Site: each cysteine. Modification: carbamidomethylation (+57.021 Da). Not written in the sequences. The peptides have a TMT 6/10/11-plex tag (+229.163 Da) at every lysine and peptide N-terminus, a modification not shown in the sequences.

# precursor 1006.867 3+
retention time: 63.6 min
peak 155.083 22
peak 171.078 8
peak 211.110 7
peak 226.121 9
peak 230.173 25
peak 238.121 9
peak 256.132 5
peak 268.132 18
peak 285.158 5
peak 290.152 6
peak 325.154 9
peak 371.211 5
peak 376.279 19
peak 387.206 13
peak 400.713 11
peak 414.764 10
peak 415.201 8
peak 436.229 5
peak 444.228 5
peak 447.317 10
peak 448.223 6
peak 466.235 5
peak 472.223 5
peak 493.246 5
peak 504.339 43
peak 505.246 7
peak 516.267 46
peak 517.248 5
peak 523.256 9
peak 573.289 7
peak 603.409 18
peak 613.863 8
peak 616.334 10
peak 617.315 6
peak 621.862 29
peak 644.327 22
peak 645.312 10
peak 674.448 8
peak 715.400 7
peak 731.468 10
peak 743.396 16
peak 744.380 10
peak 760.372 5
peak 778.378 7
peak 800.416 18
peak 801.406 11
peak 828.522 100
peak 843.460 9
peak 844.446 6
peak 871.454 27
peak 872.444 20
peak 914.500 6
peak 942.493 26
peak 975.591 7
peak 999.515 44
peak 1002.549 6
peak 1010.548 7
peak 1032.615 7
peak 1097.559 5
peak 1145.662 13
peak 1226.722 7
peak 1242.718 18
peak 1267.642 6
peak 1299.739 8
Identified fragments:
y(1) 376.279
y(2) 447.317
y(3) 504.339
y(4) 603.409
y(5) 674.448
y(6) 731.468
y(7) 828.522
y(7) 2+ 414.764
y(8) 975.591
y(9) 1032.615
y(10) 1145.662
y(11) 1242.718
y(11) 2+ 621.862
y(12) 1299.739
y(20) 2+ 1010.548
b(3) 516.267
b(4) 573.289
b(5) 644.327
b(6) 743.396
b(7) 800.416
b(8) 871.454
b(9) 942.493
b(10) 999.515
a(5) 616.334
a(6) 715.400
a(8) 843.460
a(9) 914.500
int GP 155.083
int P[Oxidation]G 171.078
int PP[Oxidation] 211.110
int AGP 226.121
int GPT-H2O 238.121
int GPT 256.132
int GPP[Oxidation] 268.132
int GAVG 285.158
int GPP[Oxidation]G 325.154
int PP[Oxidation]GF 415.201
int PP[Oxidation]GPT 466.235
int P[Oxidation]GFPG 472.223
int PP[Oxidation]GPTG 523.256
cleaved tag 230.173
Best match: GNDGAVGAAGPP[Oxidation]GPTGPTGPP[Oxidation]GFPGAVGAK - low
Observed mass: 3017.579 Da

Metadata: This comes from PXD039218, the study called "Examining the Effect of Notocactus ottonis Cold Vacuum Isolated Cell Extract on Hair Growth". Sample details: organism: Mus musculus; material: skin; treatment: vehicle (propylene glycol, ethanol, water); time: 1 week; fraction: 4. Digestion enzyme: trypsin. Data were collected with HCD fragmentation on Q Exactive.